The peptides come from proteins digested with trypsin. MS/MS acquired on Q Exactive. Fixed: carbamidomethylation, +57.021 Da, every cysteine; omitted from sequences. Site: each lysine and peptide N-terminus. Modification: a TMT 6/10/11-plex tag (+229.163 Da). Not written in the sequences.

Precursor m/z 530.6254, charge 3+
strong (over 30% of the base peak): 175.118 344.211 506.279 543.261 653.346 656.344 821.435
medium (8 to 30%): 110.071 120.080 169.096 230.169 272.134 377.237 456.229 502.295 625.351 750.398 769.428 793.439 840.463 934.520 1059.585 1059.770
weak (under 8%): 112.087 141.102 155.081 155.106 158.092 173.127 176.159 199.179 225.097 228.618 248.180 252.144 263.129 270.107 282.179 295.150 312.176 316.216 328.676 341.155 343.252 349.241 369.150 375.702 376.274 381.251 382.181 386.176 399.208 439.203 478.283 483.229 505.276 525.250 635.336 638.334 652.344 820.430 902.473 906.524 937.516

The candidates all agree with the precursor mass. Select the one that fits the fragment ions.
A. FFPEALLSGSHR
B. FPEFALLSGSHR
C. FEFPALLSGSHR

C: FEFPALLSGSHR. b and y ions with a match: 15 for A, 15 for B and 18 for C.

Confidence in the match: 99%
Explained peaks: 110.071 [H immonium], 112.087 [R-NH3 immonium], 120.080 [F immonium], 141.102 [internal-PA-CO], 158.092 [y1-NH3], 169.096 [internal-PA], 175.118 [y1], 225.097 [internal-SH], 228.618 [y4++], 230.169 [tag ion], 263.129 [y5-H2O++], 272.134 [y5++], 282.179 [internal-PAL], 295.150 [y2-NH3], 312.176 [y2], 328.676 [y6++], 349.241 [a1], 369.150 [internal-SGSH], 377.237 [b1], 382.181 [y3-NH3], 399.208 [y3], 439.203 [y4-NH3], 456.229 [y4], 478.283 [a2], 506.279 [b2], 525.250 [y5-H2O], 543.261 [y5], 625.351 [a3], 635.336 [b3-H2O], 638.334 [y6-H2O], 653.346 [b3], 656.344 [y6], 750.398 [b4], 769.428 [y7], 793.439 [a5], 821.435 [b5], 840.463 [y8], 906.524 [a6], 934.520 [b6], 937.516 [y9]